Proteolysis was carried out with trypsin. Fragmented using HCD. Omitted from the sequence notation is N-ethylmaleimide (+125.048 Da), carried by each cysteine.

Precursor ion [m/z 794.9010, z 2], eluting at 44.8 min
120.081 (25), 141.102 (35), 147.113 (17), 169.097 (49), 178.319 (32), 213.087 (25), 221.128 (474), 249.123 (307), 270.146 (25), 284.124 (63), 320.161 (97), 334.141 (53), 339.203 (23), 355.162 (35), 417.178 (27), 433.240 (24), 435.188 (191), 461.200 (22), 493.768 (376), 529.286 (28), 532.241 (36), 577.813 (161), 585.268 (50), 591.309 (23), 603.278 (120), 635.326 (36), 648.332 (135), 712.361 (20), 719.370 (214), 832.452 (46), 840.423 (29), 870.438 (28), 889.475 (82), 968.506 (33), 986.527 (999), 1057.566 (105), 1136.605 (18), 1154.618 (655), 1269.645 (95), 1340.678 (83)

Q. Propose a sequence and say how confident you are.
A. TFADPAPGIAGGTSAQK 99%

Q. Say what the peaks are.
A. Imm-F (120.081), PA-CO internal (141.102), y1 (147.113), PA internal (169.097), DP internal (213.087), a2 (221.128), b2 (249.123), ADP internal (284.124), b3 (320.161), FAD internal (334.141), APGI internal (339.203), ADPA internal (355.162), b4-H2O (417.178), y4 (433.240), b4 (435.188), y11 2+ (493.768), y12 2+ (529.286), b5 (532.241), y13 2+ (577.813), b6-H2O (585.268), y6 (591.309), b6 (603.278), y14 2+ (635.326), y7 (648.332), y8 (719.370), y9 (832.452), b9 (870.438), y10 (889.475), y11 (986.527), y12 (1057.566), y13-H2O (1136.605), y13 (1154.618), y14 (1269.645), y15 (1340.678)

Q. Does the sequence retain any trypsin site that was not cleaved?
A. No missed cleavages.

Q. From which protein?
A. assimilatory sulfite reductase (NADPH) (AAT19DRAFT_10374, A0A2T0A0H7, Rhodotorula toruloides), residues 649 to 665 (shared; other genes: 1).

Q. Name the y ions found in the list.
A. y1, y4, y6, y7, y8, y9, y10, y11, y12, y13, y14 and y15.